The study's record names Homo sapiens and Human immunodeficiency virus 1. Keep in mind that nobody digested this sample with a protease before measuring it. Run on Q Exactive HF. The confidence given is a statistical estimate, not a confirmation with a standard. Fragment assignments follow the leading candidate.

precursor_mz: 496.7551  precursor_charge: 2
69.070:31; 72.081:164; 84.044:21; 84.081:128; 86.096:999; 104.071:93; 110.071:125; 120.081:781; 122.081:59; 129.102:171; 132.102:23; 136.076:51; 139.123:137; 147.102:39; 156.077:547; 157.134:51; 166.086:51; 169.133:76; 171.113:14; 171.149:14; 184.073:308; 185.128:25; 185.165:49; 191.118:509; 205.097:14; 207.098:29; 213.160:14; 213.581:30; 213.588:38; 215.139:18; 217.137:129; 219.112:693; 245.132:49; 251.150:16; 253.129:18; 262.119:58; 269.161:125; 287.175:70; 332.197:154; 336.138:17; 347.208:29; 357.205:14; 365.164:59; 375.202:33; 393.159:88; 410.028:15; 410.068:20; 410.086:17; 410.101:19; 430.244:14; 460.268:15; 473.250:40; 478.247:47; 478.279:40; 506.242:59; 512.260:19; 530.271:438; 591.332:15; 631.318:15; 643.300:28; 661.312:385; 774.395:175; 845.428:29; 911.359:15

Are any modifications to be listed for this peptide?
No, there is none to report.

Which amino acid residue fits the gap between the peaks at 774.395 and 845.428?
The spacing comes out at 71.033. That corresponds to alanine (A), residue mass 71.037.

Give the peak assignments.
- y1 +H, 156.08
- y2 +I, 269.16
- y4 +GF, 473.25
- y5 +G, 530.27
- y6 +M, 661.31
- y7 +I, 774.40
- y8 +A, 845.43
- b2 +FA, 219.11
- b3 +I, 332.20
- y2-H2O, 251.15
- a2, 191.12
- internal AI-CO, 157.13
- internal AI, 185.13
- internal GF, 205.10
- internal IM-CO, 217.14
- internal IM, 245.13
- internal GGF, 262.12
- internal GGFI, 375.20
- internal MGGF, 393.16
- Imm-L/I, 86.10
- Imm-H, 110.07
- Imm-F, 120.08

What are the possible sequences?
FAIMGGFIH
Confidence: very strong